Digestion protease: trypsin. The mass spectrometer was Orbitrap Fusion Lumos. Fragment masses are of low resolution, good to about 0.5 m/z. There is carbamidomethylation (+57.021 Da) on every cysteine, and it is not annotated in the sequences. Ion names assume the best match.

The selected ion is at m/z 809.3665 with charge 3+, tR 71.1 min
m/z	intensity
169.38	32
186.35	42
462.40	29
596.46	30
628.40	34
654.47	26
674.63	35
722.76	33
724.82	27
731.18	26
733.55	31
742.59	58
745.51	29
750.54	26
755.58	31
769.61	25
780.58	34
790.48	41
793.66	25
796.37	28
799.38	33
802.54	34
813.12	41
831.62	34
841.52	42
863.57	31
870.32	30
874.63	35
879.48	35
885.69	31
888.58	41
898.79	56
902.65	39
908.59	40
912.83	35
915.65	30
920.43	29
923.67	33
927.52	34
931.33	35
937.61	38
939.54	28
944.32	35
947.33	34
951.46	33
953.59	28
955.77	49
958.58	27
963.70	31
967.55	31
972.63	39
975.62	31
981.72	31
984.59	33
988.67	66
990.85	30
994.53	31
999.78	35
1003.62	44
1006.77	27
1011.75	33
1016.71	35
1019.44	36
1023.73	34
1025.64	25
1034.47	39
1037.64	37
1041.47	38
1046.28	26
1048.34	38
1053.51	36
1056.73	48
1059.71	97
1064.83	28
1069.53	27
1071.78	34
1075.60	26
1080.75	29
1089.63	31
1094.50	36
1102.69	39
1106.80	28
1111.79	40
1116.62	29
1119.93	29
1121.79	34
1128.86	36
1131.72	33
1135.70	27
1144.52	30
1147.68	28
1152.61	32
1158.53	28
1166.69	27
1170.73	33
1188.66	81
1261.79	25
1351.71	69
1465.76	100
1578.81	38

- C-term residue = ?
  That is valine (V).

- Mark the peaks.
  841.52 = y7, 988.67 = y8 +F, 1059.71 = y9 +A, 1188.66 = y10 +E, 1351.71 = y11 +Y, 1465.76 = y12 +N, 733.55 = y12++, 1578.81 = y13 +I, 870.32 = y14++ +C, 898.79 = y15++ +G, 955.77 = y16++ +N, 1056.73 = y18++ +DS, 793.66 = b14++, 1046.28 = b18++, 1111.79 = b19++ +M

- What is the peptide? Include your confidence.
  GQEDSNGCINYEAFVRHIMSV [very high]